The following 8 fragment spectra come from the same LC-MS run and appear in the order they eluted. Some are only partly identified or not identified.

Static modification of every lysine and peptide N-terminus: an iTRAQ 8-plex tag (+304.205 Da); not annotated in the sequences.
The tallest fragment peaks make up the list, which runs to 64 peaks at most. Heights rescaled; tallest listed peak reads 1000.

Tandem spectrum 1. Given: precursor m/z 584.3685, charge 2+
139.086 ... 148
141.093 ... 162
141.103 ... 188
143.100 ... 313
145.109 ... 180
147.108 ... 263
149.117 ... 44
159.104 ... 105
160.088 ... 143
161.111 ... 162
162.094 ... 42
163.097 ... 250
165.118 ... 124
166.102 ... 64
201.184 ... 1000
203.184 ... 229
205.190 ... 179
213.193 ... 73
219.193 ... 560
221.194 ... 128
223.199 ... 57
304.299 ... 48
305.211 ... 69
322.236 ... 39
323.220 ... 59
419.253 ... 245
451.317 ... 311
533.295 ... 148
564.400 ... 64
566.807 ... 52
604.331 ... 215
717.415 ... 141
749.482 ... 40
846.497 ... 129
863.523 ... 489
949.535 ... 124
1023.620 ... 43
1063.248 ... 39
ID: GAGGGLK, probability 0.75; or other, probability 0.25
Interpreted peaks: 305.211 [whole tag] | 451.317 [y1] | 564.400 [y2] | 604.331 [b5] | 717.415 [b6]

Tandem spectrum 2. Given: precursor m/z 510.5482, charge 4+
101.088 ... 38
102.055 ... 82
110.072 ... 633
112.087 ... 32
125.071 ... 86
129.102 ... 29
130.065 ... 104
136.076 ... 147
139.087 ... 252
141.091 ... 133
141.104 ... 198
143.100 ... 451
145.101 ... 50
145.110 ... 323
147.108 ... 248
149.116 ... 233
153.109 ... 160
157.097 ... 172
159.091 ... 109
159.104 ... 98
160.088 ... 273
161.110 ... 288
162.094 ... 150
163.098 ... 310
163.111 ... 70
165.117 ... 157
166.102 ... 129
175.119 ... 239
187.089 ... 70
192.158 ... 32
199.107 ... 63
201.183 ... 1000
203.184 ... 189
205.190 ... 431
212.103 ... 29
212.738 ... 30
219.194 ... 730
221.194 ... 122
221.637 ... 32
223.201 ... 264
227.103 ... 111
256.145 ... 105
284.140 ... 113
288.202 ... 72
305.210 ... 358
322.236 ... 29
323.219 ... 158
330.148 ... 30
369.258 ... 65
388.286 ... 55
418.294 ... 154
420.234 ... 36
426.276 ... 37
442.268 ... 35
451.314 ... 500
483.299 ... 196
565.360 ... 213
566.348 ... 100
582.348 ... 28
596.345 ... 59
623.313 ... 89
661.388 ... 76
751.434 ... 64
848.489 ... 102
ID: KNNPEPWNK, probability 0.90
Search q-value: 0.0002 | Stretches of unproven order: P4-E5
Interpreted peaks: 102.055 [imm E] | 159.091 [imm W] | 305.210 [whole tag] | 369.258 [b1++] | 426.276 [b2++] | 451.314 [y1] | 483.299 [b3++] | 565.360 [y2] | 596.345 [b5++] | 751.434 [y3] | 848.489 [y4]

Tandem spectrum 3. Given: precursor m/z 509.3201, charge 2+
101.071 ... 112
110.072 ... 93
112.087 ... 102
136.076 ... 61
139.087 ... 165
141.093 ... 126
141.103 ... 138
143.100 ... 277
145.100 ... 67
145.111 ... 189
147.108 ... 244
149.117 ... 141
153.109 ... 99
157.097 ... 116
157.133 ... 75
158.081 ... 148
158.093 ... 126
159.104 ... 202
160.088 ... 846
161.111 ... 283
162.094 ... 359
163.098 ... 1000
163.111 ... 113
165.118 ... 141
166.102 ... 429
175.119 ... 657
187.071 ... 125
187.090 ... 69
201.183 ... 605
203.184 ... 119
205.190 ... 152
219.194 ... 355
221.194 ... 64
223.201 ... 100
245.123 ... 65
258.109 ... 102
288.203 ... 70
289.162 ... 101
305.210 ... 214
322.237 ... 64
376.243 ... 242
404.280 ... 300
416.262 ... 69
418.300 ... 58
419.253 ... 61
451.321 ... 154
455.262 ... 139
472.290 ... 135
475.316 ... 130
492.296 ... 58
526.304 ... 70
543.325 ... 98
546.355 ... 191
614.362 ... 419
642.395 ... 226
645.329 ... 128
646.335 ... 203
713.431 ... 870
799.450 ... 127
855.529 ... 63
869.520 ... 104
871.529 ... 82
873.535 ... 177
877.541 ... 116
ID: VAAPLSR, probability 0.90
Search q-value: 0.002 | Protein: Flotillin (A0A3Q1G5G1) | Taxon: Acanthochromis polyacanthus | Stretches of unproven order: P4-S6
Interpreted peaks: 112.087 [imm R-NH3] | 158.093 [y1-NH3] | 175.119 [y1] | 245.123 [y2-NH3] | 305.210 [whole tag] | 404.280 [b1] | 455.262 [y4-NH3] | 472.290 [y4] | 475.316 [b2] | 526.304 [y5-NH3] | 543.325 [y5] | 546.355 [b3] | 614.362 [y6]

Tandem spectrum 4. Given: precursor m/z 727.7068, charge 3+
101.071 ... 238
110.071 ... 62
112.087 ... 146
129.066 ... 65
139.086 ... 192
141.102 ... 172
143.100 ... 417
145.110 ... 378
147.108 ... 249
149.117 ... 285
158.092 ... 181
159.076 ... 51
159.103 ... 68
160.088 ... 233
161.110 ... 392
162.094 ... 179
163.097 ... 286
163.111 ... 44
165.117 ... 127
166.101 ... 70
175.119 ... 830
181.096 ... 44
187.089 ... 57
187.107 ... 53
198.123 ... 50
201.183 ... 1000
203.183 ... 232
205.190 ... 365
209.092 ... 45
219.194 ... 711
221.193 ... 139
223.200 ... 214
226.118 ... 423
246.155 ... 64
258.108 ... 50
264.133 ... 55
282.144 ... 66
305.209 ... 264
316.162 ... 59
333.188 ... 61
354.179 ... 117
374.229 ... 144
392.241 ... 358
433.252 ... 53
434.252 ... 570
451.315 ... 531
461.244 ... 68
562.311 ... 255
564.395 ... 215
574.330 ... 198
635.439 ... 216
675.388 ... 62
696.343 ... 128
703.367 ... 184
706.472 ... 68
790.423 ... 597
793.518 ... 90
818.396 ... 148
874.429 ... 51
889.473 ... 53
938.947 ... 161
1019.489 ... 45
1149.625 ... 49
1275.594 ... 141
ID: EQLDVSSGSRDELQSAR, probability 0.99
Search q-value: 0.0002 | Protein: Sarcolemma associated protein b (A0A3Q1EWA1) | Taxon: Acanthochromis polyacanthus | Stretches of unproven order: V5-R10
Interpreted peaks: 101.071 [imm Q] | 112.087 [imm R-NH3] | 158.092 [y1-NH3] | 175.119 [y1] | 246.155 [y2] | 305.209 [whole tag] | 316.162 [y3-NH3] | 333.188 [y3] | 434.252 [b1] | 461.244 [y4] | 562.311 [b2] | 574.330 [y5] | 675.388 [b3] | 696.343 [y13++] | 703.367 [y6] | 790.423 [b4] | 818.396 [y7] | 874.429 [y16++] | 1275.594 [y12-NH3]

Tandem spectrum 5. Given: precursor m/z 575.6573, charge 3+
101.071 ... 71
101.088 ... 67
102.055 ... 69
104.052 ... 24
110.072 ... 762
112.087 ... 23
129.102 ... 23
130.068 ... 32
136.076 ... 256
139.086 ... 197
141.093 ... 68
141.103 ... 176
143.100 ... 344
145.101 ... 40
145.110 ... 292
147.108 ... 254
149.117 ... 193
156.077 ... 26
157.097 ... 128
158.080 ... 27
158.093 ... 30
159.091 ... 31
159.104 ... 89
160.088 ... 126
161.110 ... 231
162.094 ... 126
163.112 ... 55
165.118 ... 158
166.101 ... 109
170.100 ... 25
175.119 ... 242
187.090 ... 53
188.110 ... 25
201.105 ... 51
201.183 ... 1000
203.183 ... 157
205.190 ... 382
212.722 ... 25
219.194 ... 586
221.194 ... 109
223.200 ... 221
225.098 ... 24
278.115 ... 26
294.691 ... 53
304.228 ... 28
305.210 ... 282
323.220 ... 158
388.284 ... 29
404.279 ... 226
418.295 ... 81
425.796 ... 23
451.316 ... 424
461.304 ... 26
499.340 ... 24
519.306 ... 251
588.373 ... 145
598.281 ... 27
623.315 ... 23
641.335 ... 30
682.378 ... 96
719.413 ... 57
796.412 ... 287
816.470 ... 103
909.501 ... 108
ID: VDYNLPMHK, probability 0.99
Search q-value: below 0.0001 | Protein: Ribosomal protein L4 (A0A3Q1FI72) | Taxon: Acanthochromis polyacanthus | Stretches of unproven order: none
Interpreted peaks: 104.052 [imm M] | 110.072 [imm H] | 136.076 [imm Y] | 294.691 [y2++] | 305.210 [whole tag] | 404.279 [b1] | 451.316 [y1] | 519.306 [b2] | 588.373 [y2] | 682.378 [b3] | 719.413 [y3] | 796.412 [b4] | 816.470 [y4] | 909.501 [b5]

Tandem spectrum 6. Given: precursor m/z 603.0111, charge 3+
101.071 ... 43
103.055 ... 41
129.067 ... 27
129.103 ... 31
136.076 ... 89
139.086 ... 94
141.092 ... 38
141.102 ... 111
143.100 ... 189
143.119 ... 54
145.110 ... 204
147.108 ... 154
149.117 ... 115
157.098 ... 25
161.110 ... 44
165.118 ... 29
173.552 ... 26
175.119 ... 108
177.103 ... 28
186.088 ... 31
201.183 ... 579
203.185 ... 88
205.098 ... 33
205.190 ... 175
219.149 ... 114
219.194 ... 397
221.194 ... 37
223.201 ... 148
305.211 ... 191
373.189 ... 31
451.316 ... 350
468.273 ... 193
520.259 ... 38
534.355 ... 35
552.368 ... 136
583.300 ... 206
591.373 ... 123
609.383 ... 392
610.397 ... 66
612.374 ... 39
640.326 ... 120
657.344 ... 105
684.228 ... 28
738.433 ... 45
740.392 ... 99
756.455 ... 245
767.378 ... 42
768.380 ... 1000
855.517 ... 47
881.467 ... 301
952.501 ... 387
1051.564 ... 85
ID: YDGQIAVFGTK, probability 0.99
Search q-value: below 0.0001 | Stretches of unproven order: none
Interpreted peaks: 101.071 [imm Q] | 136.076 [imm Y] | 177.103 [FG-CO internal] | 186.088 [GQ internal] | 205.098 [FG internal] | 305.211 [whole tag] | 451.316 [y1] | 468.273 [b1] | 534.355 [y2-H2O] | 552.368 [y2] | 583.300 [b2] | 591.373 [y3-H2O] | 609.383 [y3] | 640.326 [b3] | 738.433 [y4-H2O] | 756.455 [y4] | 768.380 [b4] | 855.517 [y5] | 881.467 [b5] | 952.501 [b6] | 1051.564 [b7]

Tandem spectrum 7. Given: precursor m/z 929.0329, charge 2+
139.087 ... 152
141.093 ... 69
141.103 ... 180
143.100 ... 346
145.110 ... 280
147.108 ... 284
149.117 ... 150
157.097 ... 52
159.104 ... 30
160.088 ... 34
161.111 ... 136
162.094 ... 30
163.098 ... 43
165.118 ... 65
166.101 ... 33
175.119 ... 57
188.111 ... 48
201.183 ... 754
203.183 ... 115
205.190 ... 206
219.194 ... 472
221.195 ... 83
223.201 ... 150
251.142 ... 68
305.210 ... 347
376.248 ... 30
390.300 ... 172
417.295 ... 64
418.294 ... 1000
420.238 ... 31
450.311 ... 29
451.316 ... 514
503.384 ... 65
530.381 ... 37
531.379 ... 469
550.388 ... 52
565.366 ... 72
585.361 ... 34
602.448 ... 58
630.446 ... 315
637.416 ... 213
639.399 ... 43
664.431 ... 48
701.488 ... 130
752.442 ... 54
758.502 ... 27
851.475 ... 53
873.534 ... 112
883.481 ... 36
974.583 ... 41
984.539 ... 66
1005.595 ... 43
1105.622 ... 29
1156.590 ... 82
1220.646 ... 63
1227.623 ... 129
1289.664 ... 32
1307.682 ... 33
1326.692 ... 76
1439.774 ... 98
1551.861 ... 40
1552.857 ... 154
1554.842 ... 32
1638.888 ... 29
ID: ILVAGDTMDSVK, probability 0.99
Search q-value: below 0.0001 | Stretches of unproven order: none
Interpreted peaks: 305.210 [whole tag] | 390.300 [a1] | 418.294 [b1] | 451.316 [y1] | 503.384 [a2] | 531.379 [b2] | 550.388 [y2] | 602.448 [a3] | 630.446 [b3] | 637.416 [y3] | 701.488 [b4] | 752.442 [y4] | 758.502 [b5] | 873.534 [b6] | 883.481 [y5] | 974.583 [b7] | 984.539 [y6] | 1105.622 [b8] | 1156.590 [y8] | 1220.646 [b9] | 1227.623 [y9] | 1289.664 [b10-H2O] | 1307.682 [b10] | 1326.692 [y10] | 1439.774 [y11]

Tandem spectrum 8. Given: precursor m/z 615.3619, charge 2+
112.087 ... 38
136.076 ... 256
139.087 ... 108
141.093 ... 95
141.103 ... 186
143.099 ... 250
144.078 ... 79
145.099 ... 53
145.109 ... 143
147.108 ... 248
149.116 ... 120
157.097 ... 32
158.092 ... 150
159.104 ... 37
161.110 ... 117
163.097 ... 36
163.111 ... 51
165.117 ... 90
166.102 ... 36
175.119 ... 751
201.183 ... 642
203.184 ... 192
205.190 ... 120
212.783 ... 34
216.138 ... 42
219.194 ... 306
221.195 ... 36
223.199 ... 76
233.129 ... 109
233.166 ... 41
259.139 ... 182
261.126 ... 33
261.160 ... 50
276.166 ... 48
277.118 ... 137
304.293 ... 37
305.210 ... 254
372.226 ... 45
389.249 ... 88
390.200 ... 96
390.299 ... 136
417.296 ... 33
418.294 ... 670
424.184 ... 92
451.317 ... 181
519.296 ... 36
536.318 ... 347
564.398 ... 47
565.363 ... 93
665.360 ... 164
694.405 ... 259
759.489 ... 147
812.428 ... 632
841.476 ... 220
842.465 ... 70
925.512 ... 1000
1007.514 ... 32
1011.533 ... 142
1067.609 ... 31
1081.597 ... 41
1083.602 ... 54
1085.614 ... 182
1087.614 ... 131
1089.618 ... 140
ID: IFEFLTR, probability 0.99
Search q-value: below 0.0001 | Protein: D-dopachrome decarboxylase (A0A3Q1FPP7) | Taxon: Acanthochromis polyacanthus | Stretches of unproven order: none
Interpreted peaks: 112.087 [imm R-NH3] | 158.092 [y1-NH3] | 175.119 [y1] | 259.139 [y2-NH3] | 276.166 [y2] | 305.210 [whole tag] | 372.226 [y3-NH3] | 389.249 [y3] | 390.200 [EFL internal] | 390.299 [a1] | 418.294 [b1] | 424.184 [FEF internal] | 519.296 [y4-NH3] | 536.318 [y4] | 565.363 [b2] | 665.360 [y5] | 694.405 [b3] | 812.428 [y6] | 841.476 [b4]

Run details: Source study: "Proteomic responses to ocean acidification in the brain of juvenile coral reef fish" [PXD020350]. Sample: Acanthochromis polyacanthus. Experimental condition: material: whole brain; time: juvenile, 5 weeks old; extract: protein, tryptic peptides, SCX fractionated; mixed channels: control and elevated CO2 (short-term, long-term, inter-generational) for sensitive and tolerant parental phenotypes. Enzymatic digestion was performed using trypsin. For these measurements the instrument was Q Exactive HF.